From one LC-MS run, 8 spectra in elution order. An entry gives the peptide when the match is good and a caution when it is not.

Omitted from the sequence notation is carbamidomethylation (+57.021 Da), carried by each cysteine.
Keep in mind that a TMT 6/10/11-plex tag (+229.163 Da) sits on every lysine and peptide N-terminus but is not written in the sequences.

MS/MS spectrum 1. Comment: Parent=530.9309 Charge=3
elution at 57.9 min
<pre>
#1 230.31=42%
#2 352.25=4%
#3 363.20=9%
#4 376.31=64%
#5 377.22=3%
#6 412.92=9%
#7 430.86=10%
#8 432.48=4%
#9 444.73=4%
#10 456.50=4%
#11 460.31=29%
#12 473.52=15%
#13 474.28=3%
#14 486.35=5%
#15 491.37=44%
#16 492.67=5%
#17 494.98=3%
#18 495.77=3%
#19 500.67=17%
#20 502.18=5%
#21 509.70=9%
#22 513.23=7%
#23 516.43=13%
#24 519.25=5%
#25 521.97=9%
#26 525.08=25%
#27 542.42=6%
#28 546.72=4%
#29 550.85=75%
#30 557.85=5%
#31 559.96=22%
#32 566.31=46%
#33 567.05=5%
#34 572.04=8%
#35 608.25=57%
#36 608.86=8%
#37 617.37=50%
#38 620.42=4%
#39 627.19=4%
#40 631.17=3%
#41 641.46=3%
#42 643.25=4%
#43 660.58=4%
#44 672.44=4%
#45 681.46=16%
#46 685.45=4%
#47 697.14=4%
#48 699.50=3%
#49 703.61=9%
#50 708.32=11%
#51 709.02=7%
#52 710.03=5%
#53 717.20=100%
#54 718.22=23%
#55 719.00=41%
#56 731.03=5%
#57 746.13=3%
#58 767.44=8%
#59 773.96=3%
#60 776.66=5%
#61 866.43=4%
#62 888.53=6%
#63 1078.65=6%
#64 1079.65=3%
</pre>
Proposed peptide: TECFVPDDK with a sodium ion in place of a proton (+21.982 Da) (unlocalised), probable, 90%
Fragment ions:
<pre>
#1 230.31=42% ?
#2 352.25=4% ?
#3 363.20=9% y4(2+)
#4 376.31=64% y1
#5 377.22=3% y1 isotope
#6 412.92=9% y5(2+)
#7 430.86=10% ?
#8 432.48=4% ?
#9 444.73=4% ?
#10 456.50=4% ?
#11 460.31=29% b2
#12 473.52=15% b6-H2O(2+) or y2-H2O
#13 474.28=3% ?
#14 486.35=5% y6(2+)
#15 491.37=44% y2
#16 492.67=5% ?
#17 494.98=3% ?
#18 495.77=3% ?
#19 500.67=17% ?
#20 502.18=5% ?
#21 509.70=9% ?
#22 513.23=7% ?
#23 516.43=13% ?
#24 519.25=5% ?
#25 521.97=9% ?
#26 525.08=25% parent-H2O(3+)
#27 542.42=6% ?
#28 546.72=4% ?
#29 550.85=75% b7(2+)
#30 557.85=5% ?
#31 559.96=22% ?
#32 566.31=46% y7(2+)
#33 567.05=5% ?
#34 572.04=8% ?
#35 608.25=57% b8(2+)
#36 608.86=8% ?
#37 617.37=50% ?
#38 620.42=4% b3
#39 627.19=4% ?
#40 631.17=3% ?
#41 641.46=3% ?
#42 643.25=4% ?
#43 660.58=4% ?
#44 672.44=4% ?
#45 681.46=16% ?
#46 685.45=4% ?
#47 697.14=4% ?
#48 699.50=3% ?
#49 703.61=9% ?
#50 708.32=11% y4-NH3
#51 709.02=7% ?
#52 710.03=5% ?
#53 717.20=100% ?
#54 718.22=23% ?
#55 719.00=41% ?
#56 731.03=5% ?
#57 746.13=3% ?
#58 767.44=8% b4
#59 773.96=3% ?
#60 776.66=5% ?
#61 866.43=4% b5
#62 888.53=6% ?
#63 1078.65=6% ?
#64 1079.65=3% ?
</pre>

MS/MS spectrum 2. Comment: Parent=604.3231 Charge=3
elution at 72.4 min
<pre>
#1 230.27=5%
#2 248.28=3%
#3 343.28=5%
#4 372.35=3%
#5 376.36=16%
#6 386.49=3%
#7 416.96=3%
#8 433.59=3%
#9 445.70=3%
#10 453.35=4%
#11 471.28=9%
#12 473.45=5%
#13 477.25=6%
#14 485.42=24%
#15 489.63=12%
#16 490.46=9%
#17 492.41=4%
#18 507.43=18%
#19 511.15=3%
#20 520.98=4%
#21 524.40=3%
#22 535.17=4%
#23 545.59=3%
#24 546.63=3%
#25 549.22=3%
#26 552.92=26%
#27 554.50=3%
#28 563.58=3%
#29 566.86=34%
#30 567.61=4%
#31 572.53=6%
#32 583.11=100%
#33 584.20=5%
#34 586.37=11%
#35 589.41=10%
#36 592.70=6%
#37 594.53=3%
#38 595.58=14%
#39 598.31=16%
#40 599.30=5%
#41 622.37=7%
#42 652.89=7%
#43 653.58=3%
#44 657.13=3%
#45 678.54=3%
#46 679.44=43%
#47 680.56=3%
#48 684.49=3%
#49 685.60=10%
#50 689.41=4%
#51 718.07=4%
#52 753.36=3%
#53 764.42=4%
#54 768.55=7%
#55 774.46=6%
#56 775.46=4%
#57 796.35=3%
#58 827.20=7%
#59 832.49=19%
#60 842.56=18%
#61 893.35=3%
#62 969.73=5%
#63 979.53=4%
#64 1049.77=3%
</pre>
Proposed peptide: LTGAIM(+15.99)HYGN(+0.98)MK, confident, 99%
Calculated monoisotopic mass: 1809.9523 Da
Error: -2.7 ppm
Residues whose order the peaks leave open: G3-A4
Fragment ions:
<pre>
#1 230.27=5% ?
#2 248.28=3% ?
#3 343.28=5% b1
#4 372.35=3% ?
#5 376.36=16% y1
#6 386.49=3% ?
#7 416.96=3% ?
#8 433.59=3% ?
#9 445.70=3% ?
#10 453.35=4% ?
#11 471.28=9% ?
#12 473.45=5% a3
#13 477.25=6% ?
#14 485.42=24% b7(2+)
#15 489.63=12% ?
#16 490.46=9% ?
#17 492.41=4% ?
#18 507.43=18% y2
#19 511.15=3% ?
#20 520.98=4% ?
#21 524.40=3% ?
#22 535.17=4% ?
#23 545.59=3% ?
#24 546.63=3% ?
#25 549.22=3% ?
#26 552.92=26% ?
#27 554.50=3% ?
#28 563.58=3% ?
#29 566.86=34% b8(2+)
#30 567.61=4% ?
#31 572.53=6% b4
#32 583.11=100% ?
#33 584.20=5% ?
#34 586.37=11% b9-H2O(2+)
#35 589.41=10% ?
#36 592.70=6% ?
#37 594.53=3% ?
#38 595.58=14% b9(2+)
#39 598.31=16% parent-H2O(3+)
#40 599.30=5% ?
#41 622.37=7% y3
#42 652.89=7% b10(2+)
#43 653.58=3% ?
#44 657.13=3% ?
#45 678.54=3% ?
#46 679.44=43% y4
#47 680.56=3% y4 isotope
#48 684.49=3% y10(2+)
#49 685.60=10% b5
#50 689.41=4% ?
#51 718.07=4% ?
#52 753.36=3% ?
#53 764.42=4% ?
#54 768.55=7% ?
#55 774.46=6% ?
#56 775.46=4% ?
#57 796.35=3% ?
#58 827.20=7% ?
#59 832.49=19% b6
#60 842.56=18% y5
#61 893.35=3% ?
#62 969.73=5% b7
#63 979.53=4% y6
#64 1049.77=3% ?
</pre>

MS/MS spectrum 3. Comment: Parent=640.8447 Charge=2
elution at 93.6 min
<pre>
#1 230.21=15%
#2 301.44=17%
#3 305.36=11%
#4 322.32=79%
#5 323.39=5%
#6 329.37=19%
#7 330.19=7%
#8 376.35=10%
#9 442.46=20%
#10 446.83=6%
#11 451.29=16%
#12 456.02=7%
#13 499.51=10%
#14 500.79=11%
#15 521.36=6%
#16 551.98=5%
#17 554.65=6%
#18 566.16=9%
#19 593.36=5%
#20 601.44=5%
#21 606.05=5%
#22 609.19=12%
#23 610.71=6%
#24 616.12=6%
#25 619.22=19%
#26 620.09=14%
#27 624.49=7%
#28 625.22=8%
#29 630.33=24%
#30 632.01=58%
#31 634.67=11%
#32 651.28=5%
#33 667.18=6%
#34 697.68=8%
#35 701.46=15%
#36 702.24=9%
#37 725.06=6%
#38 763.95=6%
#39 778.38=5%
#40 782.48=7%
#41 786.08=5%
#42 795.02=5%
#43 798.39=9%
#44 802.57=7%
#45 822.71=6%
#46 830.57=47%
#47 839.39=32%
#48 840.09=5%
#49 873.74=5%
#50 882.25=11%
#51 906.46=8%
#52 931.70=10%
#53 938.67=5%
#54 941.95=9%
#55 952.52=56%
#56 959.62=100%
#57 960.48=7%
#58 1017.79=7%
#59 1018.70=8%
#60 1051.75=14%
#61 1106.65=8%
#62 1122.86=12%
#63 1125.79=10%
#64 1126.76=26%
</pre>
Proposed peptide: VLGMAEEFR, confident, 99%
Calculated monoisotopic mass: 1279.6797 Da
Error: -3.8 ppm
Residues whose order the peaks leave open: none
Fragment ions:
<pre>
#1 230.21=15% ?
#2 301.44=17% a1
#3 305.36=11% ?
#4 322.32=79% y2
#5 323.39=5% ?
#6 329.37=19% b1
#7 330.19=7% ?
#8 376.35=10% ?
#9 442.46=20% b2
#10 446.83=6% ?
#11 451.29=16% y3
#12 456.02=7% ?
#13 499.51=10% b3
#14 500.79=11% ?
#15 521.36=6% ?
#16 551.98=5% ?
#17 554.65=6% ?
#18 566.16=9% ?
#19 593.36=5% ?
#20 601.44=5% ?
#21 606.05=5% ?
#22 609.19=12% ?
#23 610.71=6% ?
#24 616.12=6% ?
#25 619.22=19% ?
#26 620.09=14% ?
#27 624.49=7% ?
#28 625.22=8% ?
#29 630.33=24% b4
#30 632.01=58% parent-H2O(2+)
#31 634.67=11% ?
#32 651.28=5% ?
#33 667.18=6% ?
#34 697.68=8% ?
#35 701.46=15% b5
#36 702.24=9% ?
#37 725.06=6% ?
#38 763.95=6% ?
#39 778.38=5% ?
#40 782.48=7% y6
#41 786.08=5% ?
#42 795.02=5% ?
#43 798.39=9% ?
#44 802.57=7% a6
#45 822.71=6% ?
#46 830.57=47% b6
#47 839.39=32% y7
#48 840.09=5% ?
#49 873.74=5% ?
#50 882.25=11% ?
#51 906.46=8% ?
#52 931.70=10% ?
#53 938.67=5% ?
#54 941.95=9% ?
#55 952.52=56% y8
#56 959.62=100% b7
#57 960.48=7% b7 isotope
#58 1017.79=7% ?
#59 1018.70=8% ?
#60 1051.75=14% ?
#61 1106.65=8% b8
#62 1122.86=12% ?
#63 1125.79=10% ?
#64 1126.76=26% ?
</pre>

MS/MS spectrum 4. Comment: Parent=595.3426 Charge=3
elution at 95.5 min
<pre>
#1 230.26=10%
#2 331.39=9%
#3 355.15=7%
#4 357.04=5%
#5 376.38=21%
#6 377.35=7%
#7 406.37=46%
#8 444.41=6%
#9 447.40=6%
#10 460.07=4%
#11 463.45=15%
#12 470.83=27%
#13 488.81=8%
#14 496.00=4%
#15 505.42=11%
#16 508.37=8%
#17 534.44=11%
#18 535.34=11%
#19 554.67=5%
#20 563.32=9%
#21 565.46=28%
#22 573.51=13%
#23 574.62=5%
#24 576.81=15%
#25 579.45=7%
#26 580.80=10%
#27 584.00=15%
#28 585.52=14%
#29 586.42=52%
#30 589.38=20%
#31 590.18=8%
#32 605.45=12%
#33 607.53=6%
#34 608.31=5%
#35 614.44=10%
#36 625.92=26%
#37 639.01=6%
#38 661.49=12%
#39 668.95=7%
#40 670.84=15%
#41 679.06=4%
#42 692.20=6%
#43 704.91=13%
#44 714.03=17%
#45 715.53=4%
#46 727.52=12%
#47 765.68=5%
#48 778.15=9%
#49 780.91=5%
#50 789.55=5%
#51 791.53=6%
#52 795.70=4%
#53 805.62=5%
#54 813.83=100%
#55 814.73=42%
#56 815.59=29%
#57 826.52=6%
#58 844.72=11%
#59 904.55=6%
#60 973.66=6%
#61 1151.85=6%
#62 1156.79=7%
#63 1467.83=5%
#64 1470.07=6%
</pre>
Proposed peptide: none found

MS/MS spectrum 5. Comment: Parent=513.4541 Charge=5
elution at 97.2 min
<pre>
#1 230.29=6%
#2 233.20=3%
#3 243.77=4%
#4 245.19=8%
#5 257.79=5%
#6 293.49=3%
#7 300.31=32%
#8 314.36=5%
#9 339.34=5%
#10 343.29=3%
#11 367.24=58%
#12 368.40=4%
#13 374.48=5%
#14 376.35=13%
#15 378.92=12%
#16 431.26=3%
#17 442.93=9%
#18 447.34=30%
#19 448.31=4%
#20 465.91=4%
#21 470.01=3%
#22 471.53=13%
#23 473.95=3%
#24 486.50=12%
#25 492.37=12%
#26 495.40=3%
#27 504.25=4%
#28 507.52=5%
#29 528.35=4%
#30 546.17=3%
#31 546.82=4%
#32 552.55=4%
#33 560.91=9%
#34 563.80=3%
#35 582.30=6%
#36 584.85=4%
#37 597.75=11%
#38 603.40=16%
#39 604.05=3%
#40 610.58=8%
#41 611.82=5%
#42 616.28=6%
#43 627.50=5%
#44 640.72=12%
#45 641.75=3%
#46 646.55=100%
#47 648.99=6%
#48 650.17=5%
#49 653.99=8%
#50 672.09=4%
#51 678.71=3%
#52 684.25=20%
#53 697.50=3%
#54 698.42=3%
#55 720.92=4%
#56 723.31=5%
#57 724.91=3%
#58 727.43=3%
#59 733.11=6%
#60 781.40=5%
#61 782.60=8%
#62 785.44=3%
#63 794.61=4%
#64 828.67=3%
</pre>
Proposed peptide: none found

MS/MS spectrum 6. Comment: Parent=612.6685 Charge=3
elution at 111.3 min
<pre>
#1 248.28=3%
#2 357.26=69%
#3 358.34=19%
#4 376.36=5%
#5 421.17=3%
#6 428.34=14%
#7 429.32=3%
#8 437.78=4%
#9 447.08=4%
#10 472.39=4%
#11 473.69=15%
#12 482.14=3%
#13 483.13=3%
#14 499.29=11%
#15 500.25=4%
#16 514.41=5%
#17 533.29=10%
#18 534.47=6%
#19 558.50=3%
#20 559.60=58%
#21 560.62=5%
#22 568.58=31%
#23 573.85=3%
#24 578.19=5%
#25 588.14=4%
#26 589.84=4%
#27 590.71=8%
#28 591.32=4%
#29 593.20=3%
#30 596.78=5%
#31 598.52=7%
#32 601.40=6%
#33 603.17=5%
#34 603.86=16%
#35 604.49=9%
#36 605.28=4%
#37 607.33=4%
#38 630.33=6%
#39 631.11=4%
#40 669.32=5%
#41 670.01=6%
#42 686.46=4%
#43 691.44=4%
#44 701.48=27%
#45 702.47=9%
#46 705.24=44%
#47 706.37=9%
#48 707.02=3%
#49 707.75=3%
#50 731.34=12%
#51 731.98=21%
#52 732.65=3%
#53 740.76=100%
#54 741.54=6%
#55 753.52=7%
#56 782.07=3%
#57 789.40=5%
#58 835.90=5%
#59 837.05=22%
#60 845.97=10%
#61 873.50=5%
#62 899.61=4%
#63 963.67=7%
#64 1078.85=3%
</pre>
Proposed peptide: YTIVVSATASDAAPLQ, probable, 90%
Calculated monoisotopic mass: 1834.9879 Da
Error: -2.3 ppm
Residues whose order the peaks leave open: Y1-A7, S10-D11, P14-L15
Fragment ions:
<pre>
#1 248.28=3% ?
#2 357.26=69% y3
#3 358.34=19% y3 isotope
#4 376.36=5% ?
#5 421.17=3% ?
#6 428.34=14% y4
#7 429.32=3% y4 isotope
#8 437.78=4% ?
#9 447.08=4% ?
#10 472.39=4% ?
#11 473.69=15% ?
#12 482.14=3% ?
#13 483.13=3% ?
#14 499.29=11% y5
#15 500.25=4% y5 isotope
#16 514.41=5% ?
#17 533.29=10% b8(2+)
#18 534.47=6% ?
#19 558.50=3% ?
#20 559.60=58% b9-H2O(2+)
#21 560.62=5% ?
#22 568.58=31% b9(2+)
#23 573.85=3% ?
#24 578.19=5% ?
#25 588.14=4% ?
#26 589.84=4% ?
#27 590.71=8% ?
#28 591.32=4% ?
#29 593.20=3% ?
#30 596.78=5% ?
#31 598.52=7% ?
#32 601.40=6% ?
#33 603.17=5% ?
#34 603.86=16% ?
#35 604.49=9% ?
#36 605.28=4% ?
#37 607.33=4% ?
#38 630.33=6% ?
#39 631.11=4% ?
#40 669.32=5% ?
#41 670.01=6% ?
#42 686.46=4% ?
#43 691.44=4% ?
#44 701.48=27% y7
#45 702.47=9% y7 isotope
#46 705.24=44% b12(2+)
#47 706.37=9% ?
#48 707.02=3% ?
#49 707.75=3% ?
#50 731.34=12% b13-H2O(2+)
#51 731.98=21% ?
#52 732.65=3% ?
#53 740.76=100% b13(2+)
#54 741.54=6% ?
#55 753.52=7% ?
#56 782.07=3% ?
#57 789.40=5% ?
#58 835.90=5% ?
#59 837.05=22% ?
#60 845.97=10% b15(2+)
#61 873.50=5% y9
#62 899.61=4% ?
#63 963.67=7% b7
#64 1078.85=3% ?
</pre>

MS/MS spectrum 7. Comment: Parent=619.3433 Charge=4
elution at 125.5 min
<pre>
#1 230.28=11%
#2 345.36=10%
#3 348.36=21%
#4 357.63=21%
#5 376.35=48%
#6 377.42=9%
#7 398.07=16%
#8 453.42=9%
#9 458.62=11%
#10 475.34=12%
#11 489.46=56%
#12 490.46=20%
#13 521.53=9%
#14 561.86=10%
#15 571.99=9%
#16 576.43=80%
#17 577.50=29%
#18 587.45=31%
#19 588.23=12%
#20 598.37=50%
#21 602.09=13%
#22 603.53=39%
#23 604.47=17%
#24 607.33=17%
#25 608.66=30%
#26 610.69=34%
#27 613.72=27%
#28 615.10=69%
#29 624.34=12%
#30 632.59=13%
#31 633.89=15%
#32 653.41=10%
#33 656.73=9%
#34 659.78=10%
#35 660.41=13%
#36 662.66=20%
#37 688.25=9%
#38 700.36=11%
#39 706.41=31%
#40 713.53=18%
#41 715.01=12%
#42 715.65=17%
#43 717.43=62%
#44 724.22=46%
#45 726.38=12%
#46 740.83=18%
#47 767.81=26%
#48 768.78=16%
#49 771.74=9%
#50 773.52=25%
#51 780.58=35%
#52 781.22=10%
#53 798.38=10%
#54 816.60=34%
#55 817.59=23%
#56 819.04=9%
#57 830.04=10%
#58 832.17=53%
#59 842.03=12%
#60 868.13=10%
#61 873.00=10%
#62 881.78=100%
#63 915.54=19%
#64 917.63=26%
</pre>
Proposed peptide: DLETQVIQLNEQVHSLK + a sodium ion in place of a proton (+21.982 Da) (site open), probable, 90%
Fragment ions:
<pre>
#1 230.28=11% ?
#2 345.36=10% b1
#3 348.36=21% ?
#4 357.63=21% ?
#5 376.35=48% y1
#6 377.42=9% y1 isotope
#7 398.07=16% ?
#8 453.42=9% ?
#9 458.62=11% ?
#10 475.34=12% ?
#11 489.46=56% y2
#12 490.46=20% y2 isotope
#13 521.53=9% ?
#14 561.86=10% ?
#15 571.99=9% ?
#16 576.43=80% y3
#17 577.50=29% y3 isotope
#18 587.45=31% b3
#19 588.23=12% ?
#20 598.37=50% ?
#21 602.09=13% ?
#22 603.53=39% y8(2+)
#23 604.47=17% ?
#24 607.33=17% ?
#25 608.66=30% ?
#26 610.69=34% ?
#27 613.72=27% ?
#28 615.10=69% parent-H2O(4+)
#29 624.34=12% ?
#30 632.59=13% ?
#31 633.89=15% ?
#32 653.41=10% ?
#33 656.73=9% ?
#34 659.78=10% ?
#35 660.41=13% ?
#36 662.66=20% ?
#37 688.25=9% ?
#38 700.36=11% ?
#39 706.41=31% ?
#40 713.53=18% y4
#41 715.01=12% ?
#42 715.65=17% ?
#43 717.43=62% ?
#44 724.22=46% y10(2+)
#45 726.38=12% ?
#46 740.83=18% ?
#47 767.81=26% ?
#48 768.78=16% ?
#49 771.74=9% ?
#50 773.52=25% ?
#51 780.58=35% y11(2+)
#52 781.22=10% ?
#53 798.38=10% ?
#54 816.60=34% b5
#55 817.59=23% b5 isotope
#56 819.04=9% ?
#57 830.04=10% y12(2+)
#58 832.17=53% b12(2+)
#59 842.03=12% ?
#60 868.13=10% ?
#61 873.00=10% ?
#62 881.78=100% b13(2+)
#63 915.54=19% b6
#64 917.63=26% ?
</pre>

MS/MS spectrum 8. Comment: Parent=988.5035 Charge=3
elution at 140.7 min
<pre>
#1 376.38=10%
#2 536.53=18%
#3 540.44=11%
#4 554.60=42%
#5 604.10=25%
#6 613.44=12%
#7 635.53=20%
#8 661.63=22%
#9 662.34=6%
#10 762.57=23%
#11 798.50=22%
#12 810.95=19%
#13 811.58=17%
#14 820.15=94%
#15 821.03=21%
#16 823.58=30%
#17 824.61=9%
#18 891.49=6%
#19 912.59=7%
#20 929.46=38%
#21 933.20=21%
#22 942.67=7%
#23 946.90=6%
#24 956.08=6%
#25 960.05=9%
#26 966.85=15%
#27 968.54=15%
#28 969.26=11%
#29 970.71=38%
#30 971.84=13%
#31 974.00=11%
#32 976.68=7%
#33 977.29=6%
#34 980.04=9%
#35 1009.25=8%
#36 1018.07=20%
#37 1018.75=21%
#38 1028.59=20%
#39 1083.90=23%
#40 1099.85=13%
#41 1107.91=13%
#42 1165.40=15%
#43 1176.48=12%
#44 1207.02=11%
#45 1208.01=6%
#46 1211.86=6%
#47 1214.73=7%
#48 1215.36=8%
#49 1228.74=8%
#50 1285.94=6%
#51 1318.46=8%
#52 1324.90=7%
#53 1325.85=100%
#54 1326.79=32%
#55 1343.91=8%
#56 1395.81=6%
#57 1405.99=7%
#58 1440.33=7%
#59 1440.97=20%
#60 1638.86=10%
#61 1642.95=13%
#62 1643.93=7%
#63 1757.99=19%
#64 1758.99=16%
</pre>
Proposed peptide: VVNAPIFHVN(+0.98)SDDPEAVMYVCK, probable, 95%
Calculated monoisotopic mass: 2962.4974 Da
Error: -3.0 ppm
Residues whose order the peaks leave open: V2-A4, P5-I6, S11-D12
Fragment ions:
<pre>
#1 376.38=10% y1
#2 536.53=18% y2
#3 540.44=11% ?
#4 554.60=42% b8(2+)
#5 604.10=25% b9(2+)
#6 613.44=12% b4
#7 635.53=20% y3
#8 661.63=22% b10(2+)
#9 662.34=6% ?
#10 762.57=23% b12(2+)
#11 798.50=22% y4
#12 810.95=19% b13-H2O(2+)
#13 811.58=17% ?
#14 820.15=94% b13(2+)
#15 821.03=21% ?
#16 823.58=30% b6
#17 824.61=9% b6 isotope
#18 891.49=6% ?
#19 912.59=7% y5-NH3
#20 929.46=38% ?
#21 933.20=21% b15(2+)
#22 942.67=7% a7
#23 946.90=6% ?
#24 956.08=6% ?
#25 960.05=9% ?
#26 966.85=15% ?
#27 968.54=15% b16(2+)
#28 969.26=11% ?
#29 970.71=38% b7
#30 971.84=13% b7 isotope
#31 974.00=11% ?
#32 976.68=7% ?
#33 977.29=6% ?
#34 980.04=9% ?
#35 1009.25=8% b17-H2O(2+)
#36 1018.07=20% b17(2+)
#37 1018.75=21% ?
#38 1028.59=20% y6
#39 1083.90=23% b18(2+)
#40 1099.85=13% y7
#41 1107.91=13% b8
#42 1165.40=15% b19(2+)
#43 1176.48=12% y18(2+)
#44 1207.02=11% b9
#45 1208.01=6% b9 isotope
#46 1211.86=6% ?
#47 1214.73=7% b20(2+)
#48 1215.36=8% ?
#49 1228.74=8% y8
#50 1285.94=6% b21-H2O(2+)
#51 1318.46=8% y21(2+)
#52 1324.90=7% ?
#53 1325.85=100% y9
#54 1326.79=32% y9 isotope
#55 1343.91=8% ?
#56 1395.81=6% ?
#57 1405.99=7% ?
#58 1440.33=7% ?
#59 1440.97=20% y10
#60 1638.86=10% b13
#61 1642.95=13% y12
#62 1643.93=7% y12 isotope
#63 1757.99=19% y13
#64 1758.99=16% y13 isotope
</pre>

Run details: The biological material was derived from Mus musculus. Cross-sectional aging study of hearts from genetically diverse Diversity Outbred mice at 6, 12 and 18 months of age, combining transcriptome and TMT proteome data to find age-related changes and genetic loci modulating them. Ten mice of mixed age and sex were labelled per TMT 10-plex batch, and each batch was fractionated. Whole hearts lysed in SDS buffer, reduced/alkylated, methanol/chloroform precipitated, Lys-C/trypsin digested, TMT 10-plex labelled, basic reversed-phase fractionated into 24 fractions, LC-MS/MS on Orbitrap Fusion. Experimental condition: strain: Diversity Outbred; material: heart; mixed in run: 10 mice of ages 6, 12 and 18 months, both sexes. Digest: trypsin. The peptide ions were fragmented by CID; the mass spectrometer was Orbitrap Fusion. The fragment scans are low resolution (about ±0.5 m/z).